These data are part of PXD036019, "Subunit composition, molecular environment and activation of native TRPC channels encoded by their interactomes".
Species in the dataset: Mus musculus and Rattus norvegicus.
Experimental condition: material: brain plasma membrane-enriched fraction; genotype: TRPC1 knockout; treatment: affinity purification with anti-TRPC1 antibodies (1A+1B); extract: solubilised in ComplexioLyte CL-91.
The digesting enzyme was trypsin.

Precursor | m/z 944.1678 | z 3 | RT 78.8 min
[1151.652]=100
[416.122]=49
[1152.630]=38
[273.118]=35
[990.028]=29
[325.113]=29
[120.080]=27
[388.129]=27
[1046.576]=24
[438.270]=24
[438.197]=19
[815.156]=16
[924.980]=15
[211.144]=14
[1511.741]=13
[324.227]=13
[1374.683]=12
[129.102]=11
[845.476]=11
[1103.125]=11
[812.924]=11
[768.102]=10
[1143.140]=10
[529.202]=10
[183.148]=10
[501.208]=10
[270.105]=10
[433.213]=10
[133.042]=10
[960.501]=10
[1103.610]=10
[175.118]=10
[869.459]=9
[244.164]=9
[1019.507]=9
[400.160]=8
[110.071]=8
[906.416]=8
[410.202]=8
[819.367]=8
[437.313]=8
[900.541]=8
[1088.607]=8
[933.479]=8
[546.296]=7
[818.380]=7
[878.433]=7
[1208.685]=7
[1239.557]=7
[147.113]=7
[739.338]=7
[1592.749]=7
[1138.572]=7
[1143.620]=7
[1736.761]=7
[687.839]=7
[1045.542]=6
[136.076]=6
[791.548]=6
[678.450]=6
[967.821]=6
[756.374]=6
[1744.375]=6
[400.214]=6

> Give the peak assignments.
{"immonium H": 110.07, "immonium C(cam)": 133.04, "y1": 175.12, "internal LP-CO": 183.15, "internal LP": 211.14, "internal LPL": 324.23, "a4": 388.13, "b4": 416.12, "y4": 433.21, "internal LPLL": 437.31, "a5": 501.21, "b5": 529.20, "y5": 546.30, "internal PLLIQL": 678.45, "y13++": 687.84, "b7": 739.34, "y14++": 756.37, "y15++": 812.92, "y8": 845.48, "y16++": 869.46, "y17-NH3++": 924.98, "y17++": 933.48, "y9": 960.50, "y18++": 990.03, "y19++": 1046.58, "y10": 1088.61, "y20++": 1103.13, "y20++ 13C": 1103.61, "y21-NH3++": 1143.14, "y21++": 1151.65, "y13": 1374.68, "y14": 1511.74}

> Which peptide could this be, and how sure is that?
{"[Gln->pyro-Glu]-QSGC[Carbamidomethyl]LPLLIQLLHGNDKDSVLLGNSR": 0.99}

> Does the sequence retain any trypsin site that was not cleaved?
1, after K17.

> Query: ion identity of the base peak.
The ion observed at m/z 1151.652 is y21++. It represents the last 21 residues (PLLIQLLHGNDKDSVLLGNSR), charge 2+.